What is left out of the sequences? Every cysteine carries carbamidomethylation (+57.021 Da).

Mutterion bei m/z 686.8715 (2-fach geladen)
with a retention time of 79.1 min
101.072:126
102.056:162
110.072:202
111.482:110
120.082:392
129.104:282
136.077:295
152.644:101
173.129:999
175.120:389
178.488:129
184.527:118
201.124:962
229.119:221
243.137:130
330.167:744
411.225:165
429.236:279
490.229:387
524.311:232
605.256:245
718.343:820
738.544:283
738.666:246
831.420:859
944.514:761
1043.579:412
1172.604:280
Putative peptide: TLDVLILDEADR
Confidence: 99%
Modified residues: none
Molecular formula: C59H101N15O22
Mass error: +2.8 ppm
Matched intensity: 64%
Cleavages seen: 7 of 11
Observed mass: 1371.728 Da
Peak annotations:
imm(E)	102.056
y1	175.120
LD-CO internal	201.124
LD internal	229.119
b3	330.167
b4-H2O	411.225
b4	429.236
y4	490.229
b5-H2O	524.311
y5	605.256
y6	718.343
y7	831.420
y8	944.514
y9	1043.579

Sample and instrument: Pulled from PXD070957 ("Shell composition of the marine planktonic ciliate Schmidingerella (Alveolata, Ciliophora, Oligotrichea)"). Sample details: organism: Schmidingerella; strain: SPMC 176; material: shells; medium: artificial seawater with f/2 medium, fed Heterocapsa triquetra and Isochrysis galbana; extract: proteinase K then trypsin digest. Digested with trypsin. Fragmentation was carried out by HCD, with Q Exactive as the instrument.